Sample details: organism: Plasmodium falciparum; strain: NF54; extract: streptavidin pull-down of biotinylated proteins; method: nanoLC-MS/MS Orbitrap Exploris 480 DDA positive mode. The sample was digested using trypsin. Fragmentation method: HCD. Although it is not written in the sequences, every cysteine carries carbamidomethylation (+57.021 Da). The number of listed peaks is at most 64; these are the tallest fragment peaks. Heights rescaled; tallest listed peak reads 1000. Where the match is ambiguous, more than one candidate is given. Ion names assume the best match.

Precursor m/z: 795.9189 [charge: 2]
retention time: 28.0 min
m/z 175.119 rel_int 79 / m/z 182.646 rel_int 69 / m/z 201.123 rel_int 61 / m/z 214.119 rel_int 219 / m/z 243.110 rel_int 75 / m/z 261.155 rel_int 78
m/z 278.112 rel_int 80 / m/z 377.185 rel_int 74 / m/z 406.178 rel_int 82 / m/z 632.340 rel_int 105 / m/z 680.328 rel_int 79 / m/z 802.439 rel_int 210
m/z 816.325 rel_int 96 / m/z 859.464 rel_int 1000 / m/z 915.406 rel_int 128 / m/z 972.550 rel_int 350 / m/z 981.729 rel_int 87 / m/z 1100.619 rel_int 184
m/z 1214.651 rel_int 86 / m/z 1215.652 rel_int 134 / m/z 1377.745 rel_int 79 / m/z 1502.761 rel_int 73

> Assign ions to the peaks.
175.12 y1, 632.34 y5, 802.44 y7, 859.46 y8, 972.55 y9, 1100.62 y10, 1214.65 y11, 214.12 b2, 377.19 b3, 201.12 internal LS, 243.11 internal NQ, 278.11 internal NY

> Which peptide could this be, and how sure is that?
VNYNQIGGLSEQIR
Match probability: 0.99
Other possibilities: none found

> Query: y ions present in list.
y1, y5, y7, y8, y9, y10 and y11.